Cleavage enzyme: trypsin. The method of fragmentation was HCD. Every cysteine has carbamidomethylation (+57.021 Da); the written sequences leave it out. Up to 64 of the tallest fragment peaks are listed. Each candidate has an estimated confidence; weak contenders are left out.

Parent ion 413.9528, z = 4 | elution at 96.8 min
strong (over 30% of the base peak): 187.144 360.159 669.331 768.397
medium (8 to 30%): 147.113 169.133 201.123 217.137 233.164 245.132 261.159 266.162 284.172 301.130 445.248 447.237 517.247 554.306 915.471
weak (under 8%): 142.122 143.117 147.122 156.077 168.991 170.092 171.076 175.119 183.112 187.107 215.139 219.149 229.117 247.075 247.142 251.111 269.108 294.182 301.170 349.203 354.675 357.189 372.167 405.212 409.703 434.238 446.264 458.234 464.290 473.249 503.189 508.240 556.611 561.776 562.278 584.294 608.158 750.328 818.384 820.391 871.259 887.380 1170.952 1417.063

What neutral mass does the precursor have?
1651.782 Da, i.e. (m/z − 1.00728) × 4.

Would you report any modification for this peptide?
No.

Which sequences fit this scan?
LMDLFGGTSFHYHK (99%)

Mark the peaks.
147.113 = y(1), 217.137 = a(2), 245.132 = b(2), 266.162 = y(2)-H2O, 284.172 = y(2), 360.159 = b(3), 372.167 = internal SFH, 409.703 = y(6)++, 445.248 = a(4), 447.237 = y(3), 473.249 = b(4), 508.240 = y(9)-H2O++, 517.247 = y(9)++, 584.294 = y(4)
Likely interfering peptide: TILFVDEIHR, charge 3, m/z 414.90; its peaks: 175.119 = y(1), 215.139 = b(2), 554.306 = y(4), 669.331 = y(5), 768.397 = y(6), 915.471 = y(7)